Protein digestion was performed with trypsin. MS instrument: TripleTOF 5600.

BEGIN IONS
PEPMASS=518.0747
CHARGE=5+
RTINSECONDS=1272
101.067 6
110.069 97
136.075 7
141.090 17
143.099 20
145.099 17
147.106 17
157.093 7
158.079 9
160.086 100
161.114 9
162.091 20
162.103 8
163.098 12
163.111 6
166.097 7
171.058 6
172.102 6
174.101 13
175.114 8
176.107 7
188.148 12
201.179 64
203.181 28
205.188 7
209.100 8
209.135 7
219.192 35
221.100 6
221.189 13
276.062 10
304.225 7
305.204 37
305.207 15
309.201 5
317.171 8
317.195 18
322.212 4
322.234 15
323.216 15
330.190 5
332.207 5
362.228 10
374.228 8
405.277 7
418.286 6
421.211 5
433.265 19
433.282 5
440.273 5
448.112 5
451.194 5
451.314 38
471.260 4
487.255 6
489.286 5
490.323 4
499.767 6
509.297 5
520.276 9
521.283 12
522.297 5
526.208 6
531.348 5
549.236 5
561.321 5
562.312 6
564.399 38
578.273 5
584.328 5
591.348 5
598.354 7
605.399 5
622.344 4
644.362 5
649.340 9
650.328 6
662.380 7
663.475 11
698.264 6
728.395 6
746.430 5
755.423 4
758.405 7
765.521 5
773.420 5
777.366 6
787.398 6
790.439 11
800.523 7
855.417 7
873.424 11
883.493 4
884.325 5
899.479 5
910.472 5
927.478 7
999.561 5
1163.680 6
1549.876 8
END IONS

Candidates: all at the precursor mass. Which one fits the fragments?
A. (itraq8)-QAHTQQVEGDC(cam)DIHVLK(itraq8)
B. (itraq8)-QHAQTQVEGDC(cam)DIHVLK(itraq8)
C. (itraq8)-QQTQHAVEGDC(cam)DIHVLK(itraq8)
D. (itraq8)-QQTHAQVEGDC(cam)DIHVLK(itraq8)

C
Ion types: b and y; matched: 8 for A, 8 for B, 11 for C and 9 for D.

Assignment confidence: high
Explained peaks:
110.069 → imm(H)
305.207 → y5³⁺
405.277 → a1
433.265 → b1
448.112 → int. GDC(cam)D
451.314 → y1
499.767 → b6²⁺
561.321 → b2
564.399 → y2
644.362 → b3-H2O
662.380 → b3
663.475 → y3
773.420 → b4-NH3
790.439 → b4
800.523 → y4
910.472 → b5-NH3
927.478 → b5